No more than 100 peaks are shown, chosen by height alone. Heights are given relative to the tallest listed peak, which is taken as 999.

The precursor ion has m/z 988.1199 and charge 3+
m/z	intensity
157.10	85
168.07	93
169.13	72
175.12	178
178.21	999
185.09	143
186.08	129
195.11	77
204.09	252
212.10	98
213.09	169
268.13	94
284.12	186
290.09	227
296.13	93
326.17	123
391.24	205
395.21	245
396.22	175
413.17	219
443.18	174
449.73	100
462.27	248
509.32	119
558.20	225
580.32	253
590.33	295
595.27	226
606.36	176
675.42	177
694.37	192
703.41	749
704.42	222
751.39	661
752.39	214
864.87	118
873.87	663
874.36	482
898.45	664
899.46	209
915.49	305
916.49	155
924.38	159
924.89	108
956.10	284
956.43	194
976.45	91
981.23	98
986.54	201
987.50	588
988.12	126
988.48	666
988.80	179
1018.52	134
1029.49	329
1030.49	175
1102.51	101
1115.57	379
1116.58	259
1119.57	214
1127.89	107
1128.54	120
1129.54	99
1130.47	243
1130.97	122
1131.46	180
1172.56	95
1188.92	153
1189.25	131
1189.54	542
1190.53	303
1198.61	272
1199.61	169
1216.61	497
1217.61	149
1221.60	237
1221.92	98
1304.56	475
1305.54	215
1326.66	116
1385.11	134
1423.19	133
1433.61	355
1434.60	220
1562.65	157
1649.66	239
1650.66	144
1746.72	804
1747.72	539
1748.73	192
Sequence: PPPVAQLPDAETPSEEDC(cam)MFGNGKGYR
Confidence: 99%
Next best: none in contention
Mods: carbamidomethylation on C18 | Monoisotopic mass: 2961.3273 Da | Protein: Plasminogen (PLG, P12545) | Protein positions: 464-490 | Species: Macaca mulatta | Measured neutral mass: 2961.338 Da | Specificity: one end was not made by the enzyme | Order not shown by the fragments: P3-V4, P8-D9, A10-E11, G23-K24, G25-Y26
Peak assignments: 157.10 (internal PS-CO), 175.12 (y1), 185.09 (internal PS), 195.11 (b2), 213.09 (internal PD), 284.12 (internal PDA), 326.17 (internal LPD), 391.24 (b4), 395.21 (y3), 413.17 (internal PDAE), 443.18 (internal PSEE), 449.73 (y8^2+), 462.27 (b5), 558.20 (internal PSEED), 580.32 (y5), 590.33 (b6), 595.27 (y10^2+), 606.36 (internal PPVAQL), 675.42 (a7), 694.37 (y6), 703.41 (b7), 704.42 (b7 iso1), 751.39 (y7), 752.39 (y7 iso1), 864.87 (y15-H2O^2+), 873.87 (y15^2+), 874.36 (y15^2+ iso1), 898.45 (y8), 899.46 (y8 iso1), 915.49 (b9), 924.38 (y16^2+), 924.89 (y16^2+ iso1), 988.12 (parent^3+), 1029.49 (y9), 1030.49 (y9 iso1), 1115.57 (b11), 1116.58 (b11 iso1), 1130.47 (y20^2+), 1130.97 (y20^2+ iso1), 1131.46 (y20^2+ iso2), 1189.54 (y10), 1190.53 (y10 iso1), 1198.61 (b12-H2O), 1199.61 (b12-H2O iso1), 1216.61 (b12), 1217.61 (b12 iso1), 1304.56 (y11), 1433.61 (y12), 1434.60 (y12 iso1), 1562.65 (y13), 1649.66 (y14), 1650.66 (y14 iso1), 1746.72 (y15), 1747.72 (y15 iso1), 1748.73 (y15 iso2)

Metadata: The sample material stems from Macaca mulatta. High Select depletion of abundant plasma proteins, detergent-cocktail extraction, precipitation and on-pellet trypsin digestion (SEPOD); nano-LC on 65 cm CSH C18 column, 180 min gradient, Orbitrap Fusion Lumos DDA, 240k MS1, HCD MS2 in Orbitrap. The sample: material: depleted plasma; health: cortical injury of primary motor cortex; time: 14 days after injury (before second infusion). Digested with trypsin. Mass spectrometer: Orbitrap Fusion Lumos. Fragmentation method: HCD.